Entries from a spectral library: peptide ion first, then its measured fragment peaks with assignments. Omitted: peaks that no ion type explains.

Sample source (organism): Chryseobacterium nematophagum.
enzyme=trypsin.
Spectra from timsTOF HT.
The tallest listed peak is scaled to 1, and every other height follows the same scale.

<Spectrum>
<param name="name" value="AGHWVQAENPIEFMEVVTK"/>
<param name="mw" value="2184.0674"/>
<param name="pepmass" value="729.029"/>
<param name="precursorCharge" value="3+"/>
<mass_to_charge>488.721 551.272 575.339 587.814 596.828 645.316 679.333 706.378 750.362 853.441 879.410 976.421 982.492 993.456 1072.476 1090.512 1095.578 1192.620 1203.587 1306.665 1332.632 2185.064</mass_to_charge>
<abundance>0.05 0.17 0.16 0.07 0.15 0.05 0.17 0.15 0.15 0.07 0.44 0.11 0.57 1.00 0.07 0.27 0.10 0.49 0.07 0.30 0.24 0.08</abundance>
<assignment>"b(9)-NH3++" "b(5)" "y(5)" "y(10)-H2O++" "y(10)++" "y(11)-NH3++" "b(6)" "y(6)" "b(7)" "y(7)" "b(8)" "b(9)-NH3" "y(8)" "b(9)" "b(10)-H2O" "b(10)" "y(9)" "y(10)" "b(11)" "y(11)" "b(12)" "prec"</assignment>
</Spectrum>
Conf.: 99%

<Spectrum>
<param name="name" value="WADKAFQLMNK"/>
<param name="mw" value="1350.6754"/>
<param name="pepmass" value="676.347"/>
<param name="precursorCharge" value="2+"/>
<mass_to_charge>244.125 261.155 373.150 392.194 505.286 554.269 555.253 572.281 616.316 633.339 667.343 702.323 719.351 780.411 834.429 851.445 943.461 960.497 979.532 1073.527 1091.547 1094.563 1148.584 1165.607 1351.688</mass_to_charge>
<abundance>0.02 0.02 0.03 0.03 0.04 0.03 0.02 0.04 0.03 0.03 0.04 0.02 0.02 0.08 0.03 0.11 0.02 0.05 0.04 0.02 0.04 0.16 0.03 0.12 1.00</abundance>
<assignment>"y(2)-NH3" "y(2)" "b(3)" "y(3)" "y(4)" "b(5)-H2O" "b(5)-NH3" "b(5)" "y(5)-NH3" "y(5)" "prec-H2O++" "b(6)-NH3" "b(6)" "y(6)" "y(7)-NH3" "y(7)" "b(8)-NH3" "b(8)" "y(8)" "b(9)-H2O" "b(9)" "y(9)" "y(10)-NH3" "y(10)" "prec"</assignment>
</Spectrum>
Conf.: 99%

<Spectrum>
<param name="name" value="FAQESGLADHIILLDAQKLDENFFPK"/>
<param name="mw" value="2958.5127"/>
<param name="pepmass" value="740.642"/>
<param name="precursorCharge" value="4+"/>
<mass_to_charge>244.167 347.170 506.185 624.821 781.391 896.417 914.478 1009.503 1137.594 1242.663 1265.652 1336.692 1451.706 1564.816 1677.882 1790.982 1904.056 2156.138 2227.181 2340.249 2397.284 2484.315 2595.345 2613.366 2723.407 2741.421 2794.438 2812.454</mass_to_charge>
<abundance>0.14 0.13 0.10 0.12 0.12 0.35 0.26 0.39 0.20 0.16 0.10 0.25 0.11 0.18 0.31 0.47 0.16 0.35 0.65 0.11 0.59 0.90 0.38 1.00 0.42 0.32 0.10 0.44</abundance>
<assignment>"y(2)" "b(3)" "internal DENF" "y(10)-NH3++" "y(6)" "y(7)" "y(24)+++" "y(8)" "y(9)" "y(22)++" "y(10)" "y(11)" "y(12)" "y(13)" "y(14)" "y(15)" "y(16)" "y(18)" "y(19)" "y(20)" "y(21)" "y(22)" "y(23)-H2O" "y(23)" "y(24)-H2O" "y(24)" "y(25)-H2O" "y(25)"</assignment>
</Spectrum>
Conf.: 99%

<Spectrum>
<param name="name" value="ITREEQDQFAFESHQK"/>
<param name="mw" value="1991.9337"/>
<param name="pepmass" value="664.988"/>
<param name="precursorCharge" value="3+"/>
<mass_to_charge>388.193 412.234 491.736 499.265 574.274 610.285 610.300 628.303 757.383 758.341 775.373 828.394 829.387 846.415 872.418 993.478 1000.472 1104.517 1129.524 1130.505 1218.580 1992.948</mass_to_charge>
<abundance>0.05 0.06 0.07 0.12 0.13 0.04 0.08 0.31 0.14 0.14 0.42 0.04 0.06 0.71 0.40 0.37 0.47 0.14 0.10 0.05 0.06 1.00</abundance>
<assignment>"y(6)++" "y(3)" "b(8)-H2O++" "y(4)" "b(9)++" "y(10)-NH3++" "y(5)-H2O" "y(5)" "b(6)" "y(6)-NH3" "y(6)" "y(7)-H2O" "y(7)-NH3" "y(7)" "b(7)" "y(8)" "b(8)" "y(9)-NH3" "b(9)-H2O" "b(9)-NH3" "b(10)" "prec"</assignment>
</Spectrum>
Conf.: 99%